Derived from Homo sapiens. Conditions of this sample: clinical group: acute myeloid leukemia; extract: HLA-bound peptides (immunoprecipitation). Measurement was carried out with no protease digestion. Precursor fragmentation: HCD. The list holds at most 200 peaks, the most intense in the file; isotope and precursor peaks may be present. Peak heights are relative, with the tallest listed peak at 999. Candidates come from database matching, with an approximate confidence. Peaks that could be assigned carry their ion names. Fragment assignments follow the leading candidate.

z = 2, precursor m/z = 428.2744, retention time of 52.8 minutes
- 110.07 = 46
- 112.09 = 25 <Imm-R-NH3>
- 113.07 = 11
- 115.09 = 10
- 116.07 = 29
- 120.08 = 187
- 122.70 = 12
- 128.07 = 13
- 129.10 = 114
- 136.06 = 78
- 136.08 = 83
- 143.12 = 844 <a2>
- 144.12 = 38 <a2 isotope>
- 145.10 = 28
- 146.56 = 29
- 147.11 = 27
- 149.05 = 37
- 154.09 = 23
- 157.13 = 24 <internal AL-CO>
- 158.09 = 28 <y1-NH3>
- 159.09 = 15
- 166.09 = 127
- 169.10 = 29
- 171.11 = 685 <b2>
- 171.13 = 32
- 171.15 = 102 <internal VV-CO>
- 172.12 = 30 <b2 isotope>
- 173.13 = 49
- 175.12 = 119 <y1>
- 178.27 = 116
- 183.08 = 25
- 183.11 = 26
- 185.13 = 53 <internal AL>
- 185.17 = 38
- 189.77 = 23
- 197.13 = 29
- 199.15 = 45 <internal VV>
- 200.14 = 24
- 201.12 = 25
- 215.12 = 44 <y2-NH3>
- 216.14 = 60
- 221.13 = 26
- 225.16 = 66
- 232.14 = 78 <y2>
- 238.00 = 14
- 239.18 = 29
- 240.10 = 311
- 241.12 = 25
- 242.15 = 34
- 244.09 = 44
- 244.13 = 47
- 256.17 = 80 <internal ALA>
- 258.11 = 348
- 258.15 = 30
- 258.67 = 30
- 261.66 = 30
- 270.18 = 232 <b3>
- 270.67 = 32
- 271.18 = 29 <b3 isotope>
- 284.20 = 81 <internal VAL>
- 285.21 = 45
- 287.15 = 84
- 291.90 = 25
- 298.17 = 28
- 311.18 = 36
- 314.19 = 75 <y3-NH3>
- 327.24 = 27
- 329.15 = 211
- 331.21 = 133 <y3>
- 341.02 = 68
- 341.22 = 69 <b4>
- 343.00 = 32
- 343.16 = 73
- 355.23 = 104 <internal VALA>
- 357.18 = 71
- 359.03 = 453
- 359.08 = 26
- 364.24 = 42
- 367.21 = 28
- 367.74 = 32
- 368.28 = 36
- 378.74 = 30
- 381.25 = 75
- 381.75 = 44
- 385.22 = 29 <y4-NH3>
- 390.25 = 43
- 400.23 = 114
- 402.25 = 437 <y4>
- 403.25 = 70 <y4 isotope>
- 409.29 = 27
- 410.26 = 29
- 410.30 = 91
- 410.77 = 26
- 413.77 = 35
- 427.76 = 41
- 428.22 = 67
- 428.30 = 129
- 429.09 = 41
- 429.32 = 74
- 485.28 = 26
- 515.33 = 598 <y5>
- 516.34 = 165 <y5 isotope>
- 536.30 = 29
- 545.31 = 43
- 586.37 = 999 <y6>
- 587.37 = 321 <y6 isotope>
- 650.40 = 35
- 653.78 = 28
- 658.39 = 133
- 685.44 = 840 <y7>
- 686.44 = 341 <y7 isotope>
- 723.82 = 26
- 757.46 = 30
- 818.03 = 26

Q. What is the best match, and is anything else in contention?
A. AVVALAVGR
Match confidence: almost certain, 99%
Lower-ranked matches: none

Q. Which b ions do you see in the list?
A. b2, b3 and b4.

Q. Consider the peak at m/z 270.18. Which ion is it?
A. m/z 270.18 = b3; the first 3 residues (AVV), charge 1+.